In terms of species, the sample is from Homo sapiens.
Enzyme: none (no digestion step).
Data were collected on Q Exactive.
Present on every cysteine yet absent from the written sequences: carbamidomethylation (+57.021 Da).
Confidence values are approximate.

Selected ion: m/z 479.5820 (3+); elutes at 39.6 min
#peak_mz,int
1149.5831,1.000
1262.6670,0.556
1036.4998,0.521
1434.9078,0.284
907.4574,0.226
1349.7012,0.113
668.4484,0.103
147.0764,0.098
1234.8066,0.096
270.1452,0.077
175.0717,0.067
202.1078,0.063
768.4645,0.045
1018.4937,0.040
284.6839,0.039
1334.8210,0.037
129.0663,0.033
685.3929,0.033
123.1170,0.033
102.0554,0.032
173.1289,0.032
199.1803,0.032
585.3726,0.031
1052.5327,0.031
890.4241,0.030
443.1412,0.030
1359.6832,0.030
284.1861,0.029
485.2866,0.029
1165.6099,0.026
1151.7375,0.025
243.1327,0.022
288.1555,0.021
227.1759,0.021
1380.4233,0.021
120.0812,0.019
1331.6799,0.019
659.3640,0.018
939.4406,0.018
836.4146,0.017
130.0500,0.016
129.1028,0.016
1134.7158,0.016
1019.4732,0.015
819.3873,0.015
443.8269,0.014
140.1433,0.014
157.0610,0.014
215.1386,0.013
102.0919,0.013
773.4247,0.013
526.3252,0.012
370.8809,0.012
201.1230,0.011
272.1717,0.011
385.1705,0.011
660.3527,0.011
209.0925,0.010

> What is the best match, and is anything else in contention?
SSLLEACTFRRP, probability 0.99

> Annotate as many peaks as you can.
102.0554: imm. E | 120.0812: imm. F | 147.0764: a2 | 157.0610: b2-H2O | 173.1289: internal SL-CO | 175.0717: b2 | 199.1803: internal LL-CO | 201.1230: internal SL | 215.1386: internal LE-CO | 227.1759: internal LL | 243.1327: internal LE | 270.1452: b3-H2O | 272.1717: y2 | 288.1555: b3 | 659.3640: y5-NH3 | 819.3873: y6-NH3 | 836.4146: y6 | 890.4241: y7-NH3 | 907.4574: y7 | 1018.4937: y8-H2O | 1019.4732: y8-NH3 | 1036.4998: y8 | 1149.5831: y9 | 1262.6670: y10 | 1331.6799: y11-H2O | 1349.7012: y11